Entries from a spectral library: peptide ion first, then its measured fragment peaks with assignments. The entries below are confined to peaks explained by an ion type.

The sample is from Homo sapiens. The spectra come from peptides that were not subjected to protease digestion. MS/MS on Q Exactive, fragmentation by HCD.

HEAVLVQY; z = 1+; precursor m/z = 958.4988
110.071 33.2 "immonium H"
201.086 1.6 "EA internal"
213.159 3.4 "VL internal"
228.134 5.0 "VQ internal"
239.114 6.5 "a2"
267.108 41.9 "b2"
284.196 8.6 "AVL internal"
292.129 4.3 "y2-H2O"
300.155 5.5 "EAV internal"
310.139 8.6 "y2"
338.145 43.3 "b3"
341.219 2.8 "LVQ internal"
383.265 5.5 "AVLV internal"
409.219 20.0 "a4"
413.238 5.9 "EAVL internal"
419.202 2.1 "b4-H2O"
437.214 92.4 "b4"
522.302 21.1 "a5"
532.287 3.2 "b5-H2O"
550.297 100.0 "b5"
621.371 19.8 "a6"
631.355 4.4 "b6-H2O"
649.365 90.5 "b6"
692.397 2.1 "y6"
749.429 3.9 "a7"
759.416 2.0 "b7-H2O"
777.424 31.8 "b7"
940.487 7.2 "precursor-H2O"
941.474 5.6 "precursor-NH3"
Estimated probability: 99%

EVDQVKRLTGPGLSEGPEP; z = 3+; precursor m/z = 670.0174
155.081 16.8 "GP internal"
201.123 26.7 "a2"
211.108 6.2 "b2-H2O"
217.082 5.8 "SE internal"
227.102 47.1 "y2-H2O"
229.118 7.6 "b2"
244.092 11.1 "DQ internal"
256.129 5.3 "TGP internal"
284.124 21.7 "EGP internal"
324.155 7.6 "y3-H2O"
326.134 6.2 "b3-H2O"
343.162 7.3 "VDQ internal"
454.194 8.0 "b4-H2O"
472.202 10.6 "b4"
553.259 7.4 "b5-H2O"
571.269 11.0 "b5"
688.388 15.1 "b13-H2O(2+)"
697.390 12.5 "b13(2+)"
731.904 15.9 "b14-H2O(2+)"
740.909 14.0 "b14(2+)"
767.358 4.7 "y8-H2O"
796.428 15.1 "b15-H2O(2+)"
805.431 17.1 "b15(2+)"
824.936 32.1 "b16-H2O(2+)"
833.940 84.3 "b16(2+)"
855.467 5.7 "b7"
873.458 4.5 "b17-H2O(2+)"
882.467 8.7 "b17(2+)"
937.983 26.5 "b18-H2O(2+)"
946.988 100.0 "b18(2+)"
968.545 5.6 "b8"
1052.580 4.7 "b9-NH3"
1069.596 13.8 "b9"
1126.622 13.0 "b10"
1393.788 7.8 "b13"
1666.870 4.6 "b16"
Estimated probability: 99%

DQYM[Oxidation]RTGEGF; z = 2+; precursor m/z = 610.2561
136.075 21.5 "immonium Y"
159.076 5.3 "TG internal"
166.086 67.5 "y1"
187.071 7.5 "GE internal"
216.098 10.8 "a2"
223.108 64.6 "y2"
226.082 15.7 "b2-H2O"
227.066 31.7 "b2-NH3"
244.093 97.3 "b2"
407.156 11.2 "b3"
488.713 8.6 "y8(2+)"
543.737 8.0 "y9-H2O(2+)"
666.321 33.9 "y6"
710.293 7.8 "b5"
747.341 6.2 "b6-CH4SO"
749.357 25.8 "y7-CH4SO"
795.345 5.5 "y7-H2O"
804.364 5.2 "b7-CH4SO"
811.339 16.9 "b6"
813.355 45.5 "y7"
868.362 9.9 "b7"
912.420 87.2 "y8-CH4SO"
933.405 19.1 "b8-CH4SO"
958.409 7.5 "y8-H2O"
976.418 100.0 "y8"
990.427 7.9 "b9-CH4SO"
997.404 30.1 "b8"
1054.424 15.7 "b9"
Estimated probability: 99%

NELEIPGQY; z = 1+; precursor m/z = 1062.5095
155.081 1.7 "PG internal"
186.087 4.9 "GQ internal"
216.098 2.1 "a2"
225.124 1.1 "EL-H2O internal"
243.134 7.4 "EL internal"
244.093 21.3 "b2"
283.140 32.9 "PGQ internal"
292.129 6.2 "y2-H2O"
310.139 8.4 "y2"
329.182 3.0 "a3"
354.166 1.0 "ELE-H2O internal"
356.217 4.1 "LEI internal"
357.176 22.7 "b3"
367.161 6.1 "y3"
372.176 2.1 "ELE internal"
396.224 1.7 "IPGQ internal"
446.203 2.9 "y4-H2O"
447.187 8.6 "y4-NH3"
458.224 4.2 "a4"
464.213 100.0 "y4"
468.207 3.8 "b4-H2O"
469.192 4.0 "b4-NH3"
486.219 51.5 "b4"
571.308 2.3 "a5"
577.297 10.7 "y5"
581.293 1.5 "b5-H2O"
582.276 1.4 "b5-NH3"
599.302 6.5 "b5"
881.437 1.4 "b8"
Estimated probability: 99%